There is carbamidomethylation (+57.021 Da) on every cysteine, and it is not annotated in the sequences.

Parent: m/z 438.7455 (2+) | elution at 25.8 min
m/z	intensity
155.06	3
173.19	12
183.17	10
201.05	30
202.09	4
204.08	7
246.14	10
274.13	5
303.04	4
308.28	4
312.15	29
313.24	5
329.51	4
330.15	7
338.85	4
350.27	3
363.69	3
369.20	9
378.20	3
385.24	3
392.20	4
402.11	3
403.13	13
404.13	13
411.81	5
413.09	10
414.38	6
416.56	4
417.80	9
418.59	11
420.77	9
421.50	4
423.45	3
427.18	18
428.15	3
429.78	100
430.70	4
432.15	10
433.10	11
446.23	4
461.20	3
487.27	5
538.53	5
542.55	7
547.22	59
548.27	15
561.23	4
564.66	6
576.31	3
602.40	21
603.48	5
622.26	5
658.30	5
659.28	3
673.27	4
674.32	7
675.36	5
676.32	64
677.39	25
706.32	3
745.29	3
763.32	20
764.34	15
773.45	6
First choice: LSEPFVGK 99%
Mods: none; Calculated monoisotopic mass: 875.4753 Da; Explained intensity: 60%; Bond coverage: 5 of 7; Measured neutral mass: 875.476 Da
Fragment matches:
- 173.19: a2
- 183.17: b2-H2O
- 201.05: b2
- 204.08: y2
- 312.15: b3-H2O
- 330.15: b3
- 427.18: b4
- 428.15: b4 isotope
- 429.78: prec-H2O 2+
- 433.10: y4-NH3
- 547.22: y5
- 548.27: y5 isotope
- 658.30: y6-H2O
- 673.27: b6
- 676.32: y6
- 677.39: y6 isotope
- 745.29: y7-H2O
- 763.32: y7

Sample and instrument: The sample originates from Eubacterium limosum. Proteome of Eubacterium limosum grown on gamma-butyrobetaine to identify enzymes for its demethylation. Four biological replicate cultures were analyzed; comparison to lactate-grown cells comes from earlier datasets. Digestion protease: trypsin. The experiment used Orbitrap Fusion as its mass spectrometer. MS2 resolution: low (0.5 m/z tolerance).